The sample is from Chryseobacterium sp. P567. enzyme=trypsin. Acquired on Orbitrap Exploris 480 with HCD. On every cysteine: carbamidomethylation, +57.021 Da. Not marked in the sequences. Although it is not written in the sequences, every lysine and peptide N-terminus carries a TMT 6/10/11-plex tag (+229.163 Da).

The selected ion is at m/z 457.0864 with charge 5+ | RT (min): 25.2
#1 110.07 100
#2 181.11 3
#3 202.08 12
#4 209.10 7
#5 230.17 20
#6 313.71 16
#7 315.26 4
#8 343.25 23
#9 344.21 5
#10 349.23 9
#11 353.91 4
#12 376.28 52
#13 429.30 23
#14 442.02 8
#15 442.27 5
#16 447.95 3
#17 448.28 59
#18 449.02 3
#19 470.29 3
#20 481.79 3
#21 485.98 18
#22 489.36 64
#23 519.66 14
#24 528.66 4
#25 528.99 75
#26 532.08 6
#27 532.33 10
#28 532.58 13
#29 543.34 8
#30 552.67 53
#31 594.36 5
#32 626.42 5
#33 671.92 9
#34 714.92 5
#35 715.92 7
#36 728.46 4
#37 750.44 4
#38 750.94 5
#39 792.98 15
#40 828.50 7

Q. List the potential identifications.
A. DKKPADLEAHLK
Probability: 0.99

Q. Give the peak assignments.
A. 110.07: Imm-H; 181.11: internal-AH-CO; 209.10: internal-AH; 230.17: intact tag; 313.71: y3^2; 349.23: y4^2; 353.91: b3^3; 376.28: y1; 448.28: b6^3; 470.29: y6^2; 485.98: b7^3; 489.36: y2; 528.99: b8^3; 552.67: b9^3; 626.42: y3; 671.92: b6^2; 728.46: b7^2; 792.98: b8^2; 828.50: b9^2

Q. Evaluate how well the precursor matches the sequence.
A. The error is -0.9 ppm relative to the theoretical m/z of 457.0868.